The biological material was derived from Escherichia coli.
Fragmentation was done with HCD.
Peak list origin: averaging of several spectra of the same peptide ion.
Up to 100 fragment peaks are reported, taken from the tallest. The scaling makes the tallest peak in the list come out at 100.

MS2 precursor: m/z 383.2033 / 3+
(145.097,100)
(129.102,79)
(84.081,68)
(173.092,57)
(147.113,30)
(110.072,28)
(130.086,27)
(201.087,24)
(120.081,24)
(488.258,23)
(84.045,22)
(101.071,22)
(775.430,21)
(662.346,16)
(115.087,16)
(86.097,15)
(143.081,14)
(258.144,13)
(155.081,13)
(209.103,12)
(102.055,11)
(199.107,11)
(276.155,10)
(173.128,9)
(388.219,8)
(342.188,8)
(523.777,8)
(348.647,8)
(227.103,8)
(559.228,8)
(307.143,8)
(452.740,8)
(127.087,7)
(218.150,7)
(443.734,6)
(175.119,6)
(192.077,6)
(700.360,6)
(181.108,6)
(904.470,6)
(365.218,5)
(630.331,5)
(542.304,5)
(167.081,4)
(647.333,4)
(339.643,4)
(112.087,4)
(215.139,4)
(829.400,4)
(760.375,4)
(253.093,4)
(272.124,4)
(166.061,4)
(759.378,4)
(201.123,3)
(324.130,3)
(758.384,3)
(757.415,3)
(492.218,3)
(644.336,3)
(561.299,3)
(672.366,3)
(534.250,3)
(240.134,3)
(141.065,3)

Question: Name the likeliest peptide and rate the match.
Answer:
1) TAAELTREEK - 0.99

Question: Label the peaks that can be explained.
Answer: 145.097 a2 | 129.102 y1-H2O | 84.081 immonium K-NH3 | 173.092 b2 | 147.113 y1 | 130.086 y1-NH3 | 201.087 int. AE | 488.258 y8++ | 84.045 immonium E-H2O | 775.430 y6 | 662.346 y5 | 115.087 int. AA-CO | 86.097 immonium L/I | 143.081 int. AA | 258.144 y2-H2O | 155.081 b2-H2O | 102.055 immonium E | 276.155 y2 | 388.219 y6++ | 523.777 y9++ | 452.740 y7++ | 443.734 y7-H2O++ | 904.470 y7 | 112.087 immonium R-NH3 | 215.139 int. LT | 272.124 int. AAE | 757.415 y6-H2O | 644.336 y5-H2O | 561.299 y4

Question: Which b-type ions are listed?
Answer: b2.

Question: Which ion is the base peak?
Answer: The annotation at m/z 145.097 is a2, which stands for the first 2 residues (TA), charge 1+, minus CO.

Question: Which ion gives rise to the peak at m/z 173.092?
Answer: m/z 173.092 represents b2, namely the first 2 residues (TA), charge 1+.